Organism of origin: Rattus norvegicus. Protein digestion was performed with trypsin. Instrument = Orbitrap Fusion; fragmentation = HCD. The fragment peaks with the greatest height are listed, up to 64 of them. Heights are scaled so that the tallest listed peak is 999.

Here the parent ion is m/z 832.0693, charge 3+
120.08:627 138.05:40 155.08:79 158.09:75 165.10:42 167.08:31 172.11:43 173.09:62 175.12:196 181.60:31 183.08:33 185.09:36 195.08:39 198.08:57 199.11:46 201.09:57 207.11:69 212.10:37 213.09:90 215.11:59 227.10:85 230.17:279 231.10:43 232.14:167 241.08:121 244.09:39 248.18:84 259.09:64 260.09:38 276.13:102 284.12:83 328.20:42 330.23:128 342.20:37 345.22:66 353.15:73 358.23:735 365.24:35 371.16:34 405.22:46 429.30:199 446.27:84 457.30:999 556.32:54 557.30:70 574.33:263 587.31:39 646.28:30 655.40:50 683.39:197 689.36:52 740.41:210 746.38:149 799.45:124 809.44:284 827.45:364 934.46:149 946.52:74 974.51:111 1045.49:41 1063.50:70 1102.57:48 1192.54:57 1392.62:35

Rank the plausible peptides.
[TMT6plex]-QVPEGSFQAEEETSGDQTLGR [confident]

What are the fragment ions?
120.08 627 Imm-F
138.05 40 unassigned
155.08 79 unassigned
158.09 75 y1-17
165.10 42 unassigned
167.08 31 unassigned
172.11 43 unassigned
173.09 62 internal AE-28
175.12 196 y1
181.60 31 unassigned
183.08 33 internal AE-18
185.09 36 unassigned
195.08 39 unassigned
198.08 57 unassigned
199.11 46 internal PE-28
201.09 57 internal AE
207.11 69 unassigned
212.10 37 unassigned
213.09 90 internal ET-18
215.11 59 y2-17
227.10 85 internal PE
230.17 279 cleaved tag
231.10 43 internal ET
232.14 167 y2
241.08 121 internal EE-18
244.09 39 internal DQ
248.18 84 unassigned
259.09 64 internal EE
260.09 38 internal SGD
276.13 102 internal FQ
284.12 83 internal PEG
328.20 42 y3-17
330.23 128 a1
342.20 37 unassigned
345.22 66 y3
353.15 73 unassigned
358.23 735 b1
365.24 35 unassigned
371.16 34 internal PEGS
405.22 46 unassigned
429.30 199 a2
446.27 84 y4
457.30 999 b2
556.32 54 y5-18
557.30 70 y5-17
574.33 263 y5
587.31 39 unassigned
646.28 30 internal PEGSFQ
655.40 50 a4
683.39 197 b4
689.36 52 y6
740.41 210 b5
746.38 149 y7
799.45 124 a6
809.44 284 b6-18
827.45 364 b6
934.46 149 y9
946.52 74 a7
974.51 111 b7
1045.49 41 y10-18
1063.50 70 y10
1102.57 48 b8
1192.54 57 y11
1392.62 35 y13